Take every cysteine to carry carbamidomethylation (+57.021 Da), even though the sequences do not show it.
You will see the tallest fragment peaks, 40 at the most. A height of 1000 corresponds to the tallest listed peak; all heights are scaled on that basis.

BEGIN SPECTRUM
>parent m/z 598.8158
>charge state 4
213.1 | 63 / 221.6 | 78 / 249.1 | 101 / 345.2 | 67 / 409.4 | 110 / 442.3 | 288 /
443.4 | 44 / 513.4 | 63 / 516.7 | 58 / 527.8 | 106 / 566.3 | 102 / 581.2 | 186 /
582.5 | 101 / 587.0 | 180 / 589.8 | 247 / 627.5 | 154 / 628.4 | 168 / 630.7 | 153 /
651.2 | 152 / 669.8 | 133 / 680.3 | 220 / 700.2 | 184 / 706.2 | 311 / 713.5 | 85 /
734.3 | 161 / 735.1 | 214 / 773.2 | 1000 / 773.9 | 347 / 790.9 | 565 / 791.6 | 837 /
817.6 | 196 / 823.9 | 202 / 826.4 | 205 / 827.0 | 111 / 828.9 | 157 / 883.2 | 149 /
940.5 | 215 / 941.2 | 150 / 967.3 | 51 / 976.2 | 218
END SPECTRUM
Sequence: YIALVHGNIPHDYGTIDAPIGR (0.90)
PTMs: none | Molecular formula: C109H166N30O31 | Monoisotopic mass: 2391.2335 Da | Backbone bonds with an ion: 7 of 21 | Protein match: Pseudouridine synthase (NWMN_1108, A0A0H3K874) | Location: 171-192 | Taxon: Staphylococcus aureus
Ions assigned:
345.2 y3 +IGR
442.3 y4 +P
221.6 y4 2+
513.4 y5 +A
628.4 y6 +D
589.8 y11 2+
566.3 y16 3+
826.4 b15 2+
883.2 b16 2+ +I
940.5 b17 2+ +D
627.5 b17 3+
976.2 b18 2+ +A
651.2 b18 3+
817.6 b15-H2O 2+
249.1 a2
706.2 y20 3+ or y13 2+

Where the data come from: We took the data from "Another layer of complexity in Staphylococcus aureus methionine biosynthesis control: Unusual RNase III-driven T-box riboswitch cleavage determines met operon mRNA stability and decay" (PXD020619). The origin of the sample is Staphylococcus aureus subsp. aureus str. Newman. The sample: strain: Newman; material: cells; medium: chemically defined medium without methionine; treatment: methionine addition after methionine deprivation; dose: 10 mM methionine. The proteins had been digested by trypsin. Low-resolution MS/MS; allow 0.5 m/z on fragment masses.